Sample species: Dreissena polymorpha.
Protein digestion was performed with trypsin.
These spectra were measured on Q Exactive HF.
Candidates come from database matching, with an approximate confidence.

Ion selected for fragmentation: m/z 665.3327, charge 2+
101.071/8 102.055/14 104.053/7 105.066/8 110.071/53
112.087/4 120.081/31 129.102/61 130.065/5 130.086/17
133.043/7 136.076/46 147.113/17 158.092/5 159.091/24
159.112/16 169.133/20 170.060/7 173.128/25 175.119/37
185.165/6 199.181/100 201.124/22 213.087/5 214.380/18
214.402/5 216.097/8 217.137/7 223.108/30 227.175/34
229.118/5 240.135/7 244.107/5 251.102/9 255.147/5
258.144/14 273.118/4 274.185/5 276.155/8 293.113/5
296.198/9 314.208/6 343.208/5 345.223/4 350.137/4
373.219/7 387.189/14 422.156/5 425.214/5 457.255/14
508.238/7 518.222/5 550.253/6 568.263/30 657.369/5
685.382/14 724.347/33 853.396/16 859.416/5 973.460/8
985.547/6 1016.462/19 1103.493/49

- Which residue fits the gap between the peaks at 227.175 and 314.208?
  The peaks are 87.033 apart, matching serine (S) with residue mass 87.032.

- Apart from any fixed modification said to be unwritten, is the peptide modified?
  No, there is none to report.

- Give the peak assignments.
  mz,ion
147.113,y1
276.155,y2
568.263,y4
724.347,y6
853.396,y7
1016.462,y8
1103.493,y9
227.175,b2
314.208,b3
129.102,y1-H2O
130.086,y1-NH3
258.144,y2-H2O
387.189,y3-H2O
550.253,y4-H2O
296.198,b3-H2O
199.181,a2
173.128,int LS-CO
201.124,int LS
223.108,int SY-CO
251.102,int SY
293.113,int YE
350.137,int YEG
422.156,int YEE
102.055,E immonium
136.076,Y immonium

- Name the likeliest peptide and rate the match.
  LLSYEGVYEEK
Confidence: 99%

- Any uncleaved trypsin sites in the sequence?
  Zero.

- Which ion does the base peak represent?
  m/z 199.181 is due to a2, that is, the first 2 residues (LL), charge 1+, minus CO.